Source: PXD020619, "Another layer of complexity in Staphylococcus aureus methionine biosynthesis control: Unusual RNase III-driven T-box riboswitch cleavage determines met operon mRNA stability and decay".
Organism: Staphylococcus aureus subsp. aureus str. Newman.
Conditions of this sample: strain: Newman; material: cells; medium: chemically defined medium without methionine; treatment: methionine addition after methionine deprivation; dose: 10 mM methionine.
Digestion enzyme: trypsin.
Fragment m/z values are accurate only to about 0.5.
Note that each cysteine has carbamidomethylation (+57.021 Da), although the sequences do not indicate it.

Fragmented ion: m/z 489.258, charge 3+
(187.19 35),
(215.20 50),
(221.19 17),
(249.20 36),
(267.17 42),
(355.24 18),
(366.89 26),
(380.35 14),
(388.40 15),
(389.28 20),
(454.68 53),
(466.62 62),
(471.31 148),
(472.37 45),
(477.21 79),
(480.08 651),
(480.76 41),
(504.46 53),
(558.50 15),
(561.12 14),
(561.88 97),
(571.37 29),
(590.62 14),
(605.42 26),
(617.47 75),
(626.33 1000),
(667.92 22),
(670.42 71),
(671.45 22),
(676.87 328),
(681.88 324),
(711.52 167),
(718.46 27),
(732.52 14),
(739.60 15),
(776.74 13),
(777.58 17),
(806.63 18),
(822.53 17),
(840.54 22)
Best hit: LTEDVNSK(+8)DTAVR(+10) (possible); or ITEDVNSK(+8)DTAVR(+10) (possible)
Observed mass: 1464.752 Da
Matched peaks (top candidate): 626.33 [y11^2], 676.87 [y12^2], 561.88 [y10^2], 617.47 [y11-H2O^2], 454.68 [y8^2], 504.46 [y9^2], 215.20 [b2], 267.17 [y2-NH3], 187.19 [a2], 571.37 [y5], 667.92 [y12-H2O^2]